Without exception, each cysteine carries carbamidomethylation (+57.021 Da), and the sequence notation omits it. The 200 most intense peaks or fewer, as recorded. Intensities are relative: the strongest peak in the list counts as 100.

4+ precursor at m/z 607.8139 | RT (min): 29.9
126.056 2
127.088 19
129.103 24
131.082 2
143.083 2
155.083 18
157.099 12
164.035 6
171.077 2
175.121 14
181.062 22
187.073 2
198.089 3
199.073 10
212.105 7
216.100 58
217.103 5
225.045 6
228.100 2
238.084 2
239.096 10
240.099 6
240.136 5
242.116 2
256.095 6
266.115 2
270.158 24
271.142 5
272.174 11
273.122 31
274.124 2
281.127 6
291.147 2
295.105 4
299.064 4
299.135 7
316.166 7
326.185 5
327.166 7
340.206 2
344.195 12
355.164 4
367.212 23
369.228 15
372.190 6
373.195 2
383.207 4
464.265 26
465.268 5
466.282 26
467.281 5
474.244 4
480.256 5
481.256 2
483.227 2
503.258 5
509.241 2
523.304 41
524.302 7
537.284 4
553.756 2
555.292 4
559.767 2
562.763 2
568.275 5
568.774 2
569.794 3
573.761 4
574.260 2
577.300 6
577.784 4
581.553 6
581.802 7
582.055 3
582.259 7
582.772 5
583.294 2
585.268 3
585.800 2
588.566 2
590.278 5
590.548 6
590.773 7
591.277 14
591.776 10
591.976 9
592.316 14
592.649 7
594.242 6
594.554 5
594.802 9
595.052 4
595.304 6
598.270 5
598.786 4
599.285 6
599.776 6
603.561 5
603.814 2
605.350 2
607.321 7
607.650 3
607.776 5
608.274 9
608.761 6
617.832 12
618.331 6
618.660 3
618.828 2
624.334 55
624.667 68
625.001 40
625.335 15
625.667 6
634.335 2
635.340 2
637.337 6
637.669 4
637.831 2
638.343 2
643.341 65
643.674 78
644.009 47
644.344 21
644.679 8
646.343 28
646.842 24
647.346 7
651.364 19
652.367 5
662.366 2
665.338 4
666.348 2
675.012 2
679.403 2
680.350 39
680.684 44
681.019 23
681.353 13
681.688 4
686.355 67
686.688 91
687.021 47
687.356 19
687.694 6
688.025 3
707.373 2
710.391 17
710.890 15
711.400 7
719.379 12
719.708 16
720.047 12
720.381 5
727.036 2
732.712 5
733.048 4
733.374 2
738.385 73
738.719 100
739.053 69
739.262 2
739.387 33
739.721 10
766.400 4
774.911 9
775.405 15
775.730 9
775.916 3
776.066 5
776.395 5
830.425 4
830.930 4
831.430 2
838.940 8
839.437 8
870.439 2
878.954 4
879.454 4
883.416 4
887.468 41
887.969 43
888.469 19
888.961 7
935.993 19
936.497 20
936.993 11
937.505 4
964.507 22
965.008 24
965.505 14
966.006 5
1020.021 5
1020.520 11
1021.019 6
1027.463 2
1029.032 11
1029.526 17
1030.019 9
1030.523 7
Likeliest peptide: SQGVEGPPQEKGPGSWQGPPPRR
Assignment confidence: near certain
Modified residues: none; Elemental formula: C105H162N34O33; Monoisotopic mass: 2427.2044 Da; Error: +9.1 ppm; Protein match: E3 ubiquitin-protein ligase RNF25 (RNF25, Q96BH1); Species: Homo sapiens; Precursor neutral mass: 2427.226 Da; Residues whose order the peaks leave open: S1-Q2, P13-Q17, G18-R22
Fragment ions: int(GP-CO) at 127.088, int(GV-CO) at 129.103, int(GP) at 155.083, int(GV) at 157.099, y(1) at 175.121, int(EG) at 187.073, b(2)-H2O at 198.089, b(2)-NH3 at 199.073, int(GPG) at 212.105, b(2) at 216.100, b(2) iso1 at 217.103, int(PGS) at 242.116, b(3)-NH3 at 256.095, b(3) at 273.122, b(3) iso1 at 274.124, int(GPGS) at 299.135, y(6)(2+) at 340.206, a(4) at 344.195, b(4)-NH3 at 355.164, b(4) at 372.190, b(4) iso1 at 373.195, b(5)-H2O at 483.227, y(16)(3+) at 591.976, prec-NH3(4+) at 603.561, prec-NH3(4+) iso1 at 603.814, y(11)(2+) at 617.832, y(11)(2+) iso1 at 618.331, y(11)(2+) iso2 at 618.828, y(17)(3+) at 624.334, y(17)(3+) iso1 at 624.667, y(17)(3+) iso2 at 625.001, y(17)(3+) iso3 at 625.335, y(12)-H2O(2+) at 637.337, y(12)-NH3(2+) at 637.831, y(18)(3+) at 643.341, y(18)(3+) iso1 at 643.674, y(18)(3+) iso2 at 644.009, y(18)(3+) iso3 at 644.344, y(12)(2+) at 646.343, y(12)(2+) iso1 at 646.842, y(12)(2+) iso2 at 647.346, y(6) at 679.403, y(19)(3+) at 686.355, y(19)(3+) iso1 at 686.688, y(19)(3+) iso2 at 687.021, y(19)(3+) iso3 at 687.356, y(13)(2+) at 710.391, y(13)(2+) iso1 at 710.890, y(20)(3+) at 719.379, y(20)(3+) iso1 at 719.708, y(20)(3+) iso2 at 720.047, y(20)(3+) iso3 at 720.381, y(21)(3+) at 738.385, y(21)(3+) iso1 at 738.719, y(21)(3+) iso2 at 739.053, y(21)(3+) iso3 at 739.387, y(14)-NH3(2+) at 766.400, y(14)(2+) at 774.911, y(15)-NH3(2+) at 830.425, y(15)-NH3(2+) iso1 at 830.930, y(15)-NH3(2+) iso2 at 831.430, y(15)(2+) at 838.940, y(15)(2+) iso1 at 839.437, y(16)-NH3(2+) at 878.954, y(16)-NH3(2+) iso1 at 879.454, y(16)(2+) at 887.468, y(16)(2+) iso1 at 887.969, y(16)(2+) iso2 at 888.469, y(17)(2+) at 935.993, y(17)(2+) iso1 at 936.497, y(17)(2+) iso2 at 936.993, y(18)(2+) at 964.507, y(18)(2+) iso1 at 965.008, y(18)(2+) iso2 at 965.505, y(18)(2+) iso3 at 966.006, y(19)-H2O(2+) at 1020.021, y(19)-NH3(2+) at 1020.520, y(19)-NH3(2+) iso1 at 1021.019, y(19)(2+) at 1029.032, y(19)(2+) iso1 at 1029.526, y(19)(2+) iso2 at 1030.019, y(19)(2+) iso3 at 1030.523

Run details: Organism(s): Homo sapiens. Fragmentation method: HCD.